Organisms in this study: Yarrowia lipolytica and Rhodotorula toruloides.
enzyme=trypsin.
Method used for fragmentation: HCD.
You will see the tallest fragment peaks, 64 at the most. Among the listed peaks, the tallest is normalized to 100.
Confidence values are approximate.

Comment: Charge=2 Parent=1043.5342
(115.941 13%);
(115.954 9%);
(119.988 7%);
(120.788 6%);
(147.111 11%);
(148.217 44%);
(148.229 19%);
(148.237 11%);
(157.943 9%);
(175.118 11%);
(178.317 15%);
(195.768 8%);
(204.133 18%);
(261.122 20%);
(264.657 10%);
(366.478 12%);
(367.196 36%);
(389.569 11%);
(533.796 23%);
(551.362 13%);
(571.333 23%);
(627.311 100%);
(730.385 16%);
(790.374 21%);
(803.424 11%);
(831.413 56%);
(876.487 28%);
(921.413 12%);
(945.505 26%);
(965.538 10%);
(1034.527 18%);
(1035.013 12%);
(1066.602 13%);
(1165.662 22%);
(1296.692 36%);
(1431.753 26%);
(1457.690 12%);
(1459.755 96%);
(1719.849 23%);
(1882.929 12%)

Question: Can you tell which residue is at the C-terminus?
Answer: Lysine, K.

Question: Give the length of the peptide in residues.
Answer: Length: 18 residues.

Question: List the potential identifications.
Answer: PIAIRPTSETVMYPYYGK
Reliability: confident, 99%

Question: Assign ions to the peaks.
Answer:
  147.111 y1
  204.133 y2
  261.122 internal YP
  367.196 y3
  533.796 b10 2+
  551.362 b5
  627.311 y5
  730.385 b13 2+
  790.374 y6
  921.413 y7
  965.538 b9
  1034.527 parent-H2O 2+
  1035.013 parent-NH3 2+
  1165.662 b11
  1296.692 b12
  1431.753 a13
  1459.755 b13
  1882.929 b16

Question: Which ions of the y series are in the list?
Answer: y1, y2, y3, y5, y6 and y7.